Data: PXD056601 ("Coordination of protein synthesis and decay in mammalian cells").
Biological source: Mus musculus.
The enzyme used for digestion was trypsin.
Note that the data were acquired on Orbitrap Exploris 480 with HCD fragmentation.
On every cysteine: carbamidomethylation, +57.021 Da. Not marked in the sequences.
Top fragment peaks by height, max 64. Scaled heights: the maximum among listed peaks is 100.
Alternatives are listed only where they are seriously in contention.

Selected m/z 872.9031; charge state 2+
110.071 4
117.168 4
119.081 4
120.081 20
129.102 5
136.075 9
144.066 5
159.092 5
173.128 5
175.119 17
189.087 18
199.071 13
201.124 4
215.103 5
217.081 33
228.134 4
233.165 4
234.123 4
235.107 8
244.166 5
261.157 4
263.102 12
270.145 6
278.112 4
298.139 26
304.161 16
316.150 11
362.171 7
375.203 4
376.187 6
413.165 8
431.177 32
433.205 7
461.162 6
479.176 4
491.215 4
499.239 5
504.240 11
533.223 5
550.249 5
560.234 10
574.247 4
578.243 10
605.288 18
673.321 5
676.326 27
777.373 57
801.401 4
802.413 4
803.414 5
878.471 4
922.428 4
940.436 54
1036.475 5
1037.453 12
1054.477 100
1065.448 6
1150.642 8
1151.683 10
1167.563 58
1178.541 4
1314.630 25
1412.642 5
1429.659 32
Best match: DTVDFLNYTATAEER
Est. probability: 99%
Monoisotopic mass: 1743.7952 Da
Matched intensity: 86%
Backbone bonds with an ion: 13 of 14
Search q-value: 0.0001
Protein: Epidermal growth factor receptor kinase substrate 8 (Eps8, Q08509)
Protein positions: 389-403
Organism: Mus musculus
Order not shown by the fragments: D1-T2
Explained peaks:
  175.12 y1
  304.16 y2
  433.21 y3
  504.24 y4
  605.29 y5
  676.33 y6
  777.37 y7
  940.44 y8
  1054.48 y9
  1167.56 y10
  1314.63 y11
  1429.66 y12
  217.08 b2
  316.15 b3
  431.18 b4
  578.24 b5
  922.43 y8-H2O
  1036.48 y9-H2O
  1037.45 y9-NH3
  1412.64 y12-NH3
  199.07 b2-H2O
  298.14 b3-H2O
  413.17 b4-H2O
  560.23 b5-H2O
  673.32 b6-H2O
  189.09 a2
  550.25 a5
  173.13 TV-CO internal
  201.12 TV internal
  215.10 VD internal
  228.13 LN internal
  233.17 FL-CO internal
  235.11 DF-CO internal
  261.16 FL internal
  263.10 DF internal
  278.11 NY internal
  362.17 VDF internal
  375.20 FLN internal
  376.19 DFL internal
  120.08 immonium F
  136.08 immonium Y